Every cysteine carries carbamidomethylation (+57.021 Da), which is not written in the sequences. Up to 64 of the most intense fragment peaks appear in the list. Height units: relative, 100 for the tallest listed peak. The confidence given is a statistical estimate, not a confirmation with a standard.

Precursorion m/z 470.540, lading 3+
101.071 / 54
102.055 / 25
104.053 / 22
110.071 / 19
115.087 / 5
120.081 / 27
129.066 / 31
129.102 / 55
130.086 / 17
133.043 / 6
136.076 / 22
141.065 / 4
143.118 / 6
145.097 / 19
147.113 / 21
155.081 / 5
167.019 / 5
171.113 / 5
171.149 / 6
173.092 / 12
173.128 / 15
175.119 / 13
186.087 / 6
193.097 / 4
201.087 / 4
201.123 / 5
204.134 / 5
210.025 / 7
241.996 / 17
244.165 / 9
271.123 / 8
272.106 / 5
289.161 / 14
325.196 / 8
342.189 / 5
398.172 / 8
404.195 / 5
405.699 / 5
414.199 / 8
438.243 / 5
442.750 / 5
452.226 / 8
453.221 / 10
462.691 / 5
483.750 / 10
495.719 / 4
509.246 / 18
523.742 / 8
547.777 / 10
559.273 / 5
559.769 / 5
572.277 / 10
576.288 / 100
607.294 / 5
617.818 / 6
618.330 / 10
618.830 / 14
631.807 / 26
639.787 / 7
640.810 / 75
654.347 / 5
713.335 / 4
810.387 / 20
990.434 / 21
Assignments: 147.113: y1 | 244.165: y2 | 404.195: y3 | 990.434: y8 | 495.719: y8^2 | 559.769: y9^2 | 639.787: y10^2 | 129.102: y1-H2O | 130.086: y1-NH3 | 104.053: imm(M) | 133.043: imm(C(cam))
Top hit: MCKPCTDICPK
How sure: 90%
Modifications: only the fixed ones | Calculated monoisotopic mass: 1408.5971 Da | From protein: Receptor tyrosine-protein kinase erbB-4 (ERBB4, Q15303) | Residues whose order the peaks leave open: P4-I8

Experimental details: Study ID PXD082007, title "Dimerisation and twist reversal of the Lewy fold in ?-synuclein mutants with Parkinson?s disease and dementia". Material from Homo sapiens was analysed. The sample: material: brain; extract: sarkosyl-insoluble fraction; clinical group: Parkinson's disease; method: label-free LC-MS/MS, Q Exactive Plus. Protein cleavage by trypsin. These are HCD spectra.